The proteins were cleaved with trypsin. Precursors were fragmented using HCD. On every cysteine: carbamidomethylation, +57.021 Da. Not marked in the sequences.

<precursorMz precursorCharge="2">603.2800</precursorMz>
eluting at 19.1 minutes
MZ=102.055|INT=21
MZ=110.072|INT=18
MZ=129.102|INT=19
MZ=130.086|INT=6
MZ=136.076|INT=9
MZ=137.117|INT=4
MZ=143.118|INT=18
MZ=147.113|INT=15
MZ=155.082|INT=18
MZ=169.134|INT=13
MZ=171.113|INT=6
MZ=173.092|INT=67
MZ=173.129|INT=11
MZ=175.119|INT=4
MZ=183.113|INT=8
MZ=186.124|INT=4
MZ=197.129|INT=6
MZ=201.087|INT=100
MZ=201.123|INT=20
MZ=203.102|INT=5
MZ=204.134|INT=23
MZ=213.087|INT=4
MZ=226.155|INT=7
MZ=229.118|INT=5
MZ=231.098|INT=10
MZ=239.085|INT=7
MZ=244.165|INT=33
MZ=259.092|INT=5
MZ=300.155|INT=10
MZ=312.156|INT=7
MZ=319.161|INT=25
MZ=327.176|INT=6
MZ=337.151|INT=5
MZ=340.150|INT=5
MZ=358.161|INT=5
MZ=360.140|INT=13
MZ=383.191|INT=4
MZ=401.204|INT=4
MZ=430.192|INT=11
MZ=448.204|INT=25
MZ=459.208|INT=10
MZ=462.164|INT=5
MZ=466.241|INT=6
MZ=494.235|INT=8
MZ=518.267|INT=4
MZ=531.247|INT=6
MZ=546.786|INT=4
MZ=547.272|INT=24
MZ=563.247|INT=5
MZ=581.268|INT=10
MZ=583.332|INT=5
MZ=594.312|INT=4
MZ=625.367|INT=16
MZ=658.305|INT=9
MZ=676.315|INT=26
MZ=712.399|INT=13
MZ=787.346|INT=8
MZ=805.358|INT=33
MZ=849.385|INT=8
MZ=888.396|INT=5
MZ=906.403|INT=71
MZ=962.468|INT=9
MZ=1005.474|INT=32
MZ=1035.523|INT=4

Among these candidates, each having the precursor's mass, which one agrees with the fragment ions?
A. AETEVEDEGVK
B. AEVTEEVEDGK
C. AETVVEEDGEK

B, i.e. AEVTEEVEDGK. How many b and y ions does each candidate match? 5 for A, 12 for B and 6 for C.

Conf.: 0.99
Interpreted peaks: 102.06 is Imm-E, 129.10 is y1-H2O, 130.09 is y1-NH3, 147.11 is y1, 173.09 is a2, 173.13 is internal VT-CO, 183.11 is internal VT-H2O, 186.12 is y2-H2O, 201.09 is b2, 201.12 is internal VT, 203.10 is internal TE-CO, 204.13 is y2, 213.09 is internal TE-H2O, 229.12 is internal EV, 231.10 is internal TE, 259.09 is internal EE, 300.16 is b3, 319.16 is y3, 340.15 is internal EEV-H2O, 358.16 is internal EEV, 360.14 is internal TEE, 383.19 is b4-H2O, 401.20 is b4, 430.19 is y4-H2O, 448.20 is y4, 459.21 is internal EVTE, 494.24 is y9-H2O++, 547.27 is y5, 658.31 is y6-H2O, 676.32 is y6, 787.35 is y7-H2O, 805.36 is y7, 888.40 is y8-H2O, 906.40 is y8, 1005.47 is y9